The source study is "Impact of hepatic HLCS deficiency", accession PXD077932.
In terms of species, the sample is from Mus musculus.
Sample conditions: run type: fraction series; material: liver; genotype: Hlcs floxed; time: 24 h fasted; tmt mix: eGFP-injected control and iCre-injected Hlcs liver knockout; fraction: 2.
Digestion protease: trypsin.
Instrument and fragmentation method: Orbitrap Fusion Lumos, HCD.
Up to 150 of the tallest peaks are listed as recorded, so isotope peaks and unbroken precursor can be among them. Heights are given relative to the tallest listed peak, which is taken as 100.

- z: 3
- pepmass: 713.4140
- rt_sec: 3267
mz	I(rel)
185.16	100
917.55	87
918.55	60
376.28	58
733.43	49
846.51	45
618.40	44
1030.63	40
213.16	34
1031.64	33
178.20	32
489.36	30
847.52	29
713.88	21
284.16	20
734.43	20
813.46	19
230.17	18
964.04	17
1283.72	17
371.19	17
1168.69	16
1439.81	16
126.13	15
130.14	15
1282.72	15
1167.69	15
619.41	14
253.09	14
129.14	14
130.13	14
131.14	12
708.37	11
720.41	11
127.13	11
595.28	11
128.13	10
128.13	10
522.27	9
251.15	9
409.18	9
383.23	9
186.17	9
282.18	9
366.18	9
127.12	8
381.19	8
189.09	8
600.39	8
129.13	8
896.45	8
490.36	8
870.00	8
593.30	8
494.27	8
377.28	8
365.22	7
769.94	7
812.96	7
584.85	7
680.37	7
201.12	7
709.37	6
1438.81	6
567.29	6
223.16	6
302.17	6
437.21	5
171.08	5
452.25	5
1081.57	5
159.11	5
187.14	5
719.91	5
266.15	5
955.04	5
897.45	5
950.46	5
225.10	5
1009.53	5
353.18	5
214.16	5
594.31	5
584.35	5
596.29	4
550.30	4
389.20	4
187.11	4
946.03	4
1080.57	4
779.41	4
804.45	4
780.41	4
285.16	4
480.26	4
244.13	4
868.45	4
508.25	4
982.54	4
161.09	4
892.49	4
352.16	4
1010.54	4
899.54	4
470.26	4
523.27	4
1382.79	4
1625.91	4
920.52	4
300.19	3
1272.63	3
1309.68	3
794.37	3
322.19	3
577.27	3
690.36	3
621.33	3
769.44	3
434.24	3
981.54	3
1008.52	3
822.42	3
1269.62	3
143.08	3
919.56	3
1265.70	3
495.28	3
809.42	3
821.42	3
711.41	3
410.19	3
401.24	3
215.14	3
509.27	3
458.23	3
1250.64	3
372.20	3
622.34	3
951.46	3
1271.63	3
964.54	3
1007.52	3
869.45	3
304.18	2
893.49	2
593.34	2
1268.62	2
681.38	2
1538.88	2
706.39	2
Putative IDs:
1. VISTLSVGVDHLALDEIK[+229.1629]: 0.99
Modified residues: a TMT 6/10/11-plex tag on K18; Mass error: +0.2 ppm; Backbone bonds with an ion: 15 of 17; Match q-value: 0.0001; Residues the ladder does not order: V1-I2, G8-V9
Peak annotations: reporter ion = 126.13, reporter ion = 127.12, reporter ion = 127.13, reporter ion = 128.13, reporter ion = 128.13, reporter ion = 129.13, reporter ion = 129.14, reporter ion = 130.13, reporter ion = 130.14, reporter ion = 131.14, int. SV-CO = 159.11, int. ST-CO = 161.09, int. ST-H2O = 171.08, a(2) = 185.16, a(2) iso1 = 186.17, int. SV = 187.11, int. TL-CO = 187.14, int. ST = 189.09, int. IS = 201.12, b(2) = 213.16, b(2) iso1 = 214.16, int. TL = 215.14, int. HL-CO = 223.16, int. DH-CO = 225.10, whole tag = 230.17, int. SVG = 244.13, int. HL = 251.15, int. DH = 253.09, b(3)-H2O = 282.18, int. IST-H2O = 284.16, int. IST-H2O iso1 = 285.16, b(3) = 300.19, int. IST = 302.17, int. HLA = 322.19, int. VDH = 352.16, int. DHL = 366.18, int. VGVD = 371.19, int. VGVD iso1 = 372.20, y(1) = 376.28, y(1) iso1 = 377.28, b(4)-H2O = 383.23, int. STLS = 389.20, b(4) = 401.24, int. GVDH = 409.18, int. GVDH iso1 = 410.19, int. DHLA = 437.21, y(2) = 489.36, y(2) iso1 = 490.36, y(8)++ = 584.35, y(8)++ iso1 = 584.85, y(3)-H2O = 600.39, y(3) = 618.40, y(3) iso1 = 619.41, y(11)++ = 719.91, y(4) = 733.43, y(4) iso1 = 734.43, y(12)++ = 769.44, y(13)++ = 812.96, y(5) = 846.51, y(5) iso1 = 847.52, y(6)-H2O = 899.54, y(6) = 917.55, y(6) iso1 = 918.55, y(6) iso2 = 919.56, y(7) = 1030.63, y(7) iso1 = 1031.64, y(8) = 1167.69, y(8) iso1 = 1168.69, y(9)-NH3 = 1265.70, y(9) = 1282.72, y(9) iso1 = 1283.72, y(11) = 1438.81